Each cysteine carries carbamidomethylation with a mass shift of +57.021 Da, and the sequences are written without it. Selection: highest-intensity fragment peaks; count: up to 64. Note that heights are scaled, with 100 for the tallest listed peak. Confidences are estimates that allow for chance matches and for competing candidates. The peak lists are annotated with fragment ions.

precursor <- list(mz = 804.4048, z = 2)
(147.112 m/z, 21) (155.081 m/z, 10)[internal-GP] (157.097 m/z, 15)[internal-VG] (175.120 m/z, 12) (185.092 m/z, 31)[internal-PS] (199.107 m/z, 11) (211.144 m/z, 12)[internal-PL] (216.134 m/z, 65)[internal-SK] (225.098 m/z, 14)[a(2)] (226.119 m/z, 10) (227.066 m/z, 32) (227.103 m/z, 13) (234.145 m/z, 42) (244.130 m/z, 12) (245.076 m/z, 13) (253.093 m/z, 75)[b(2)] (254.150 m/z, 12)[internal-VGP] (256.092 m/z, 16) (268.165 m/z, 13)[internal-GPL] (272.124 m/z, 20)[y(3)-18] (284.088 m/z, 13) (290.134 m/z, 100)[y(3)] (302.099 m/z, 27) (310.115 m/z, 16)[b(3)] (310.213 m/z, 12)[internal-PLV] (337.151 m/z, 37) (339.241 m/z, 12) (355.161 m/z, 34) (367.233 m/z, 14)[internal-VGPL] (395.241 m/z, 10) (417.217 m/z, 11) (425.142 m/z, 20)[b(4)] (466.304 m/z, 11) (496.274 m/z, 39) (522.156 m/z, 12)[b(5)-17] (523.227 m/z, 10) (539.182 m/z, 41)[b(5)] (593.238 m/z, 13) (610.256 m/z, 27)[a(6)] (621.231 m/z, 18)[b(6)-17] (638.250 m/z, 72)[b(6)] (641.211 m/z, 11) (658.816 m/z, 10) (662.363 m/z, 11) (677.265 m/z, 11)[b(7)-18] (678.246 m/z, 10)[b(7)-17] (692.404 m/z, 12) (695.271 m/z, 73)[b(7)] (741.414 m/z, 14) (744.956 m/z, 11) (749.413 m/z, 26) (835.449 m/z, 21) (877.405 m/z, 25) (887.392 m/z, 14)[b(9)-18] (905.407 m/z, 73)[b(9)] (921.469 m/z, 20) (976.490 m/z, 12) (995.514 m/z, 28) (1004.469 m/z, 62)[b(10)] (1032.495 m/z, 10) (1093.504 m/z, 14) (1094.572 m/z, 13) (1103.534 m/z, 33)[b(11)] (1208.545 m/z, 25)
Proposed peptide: DHGDNVGPLVVSKPSS
Probability correct: 99%
PTMs: none
Molecular formula: C68H110N20O25
Error: -0.0 ppm
Intensity explained: 57%
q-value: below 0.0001
Protein: Iron-binding zinc finger CDGSH type domain-containing protein (g.15570, A0A1B6EKH9)
Protein positions: 111-126

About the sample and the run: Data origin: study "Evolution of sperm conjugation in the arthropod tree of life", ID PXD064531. Proteins were cut into peptides with trypsin. Instrument | Orbitrap Fusion Lumos.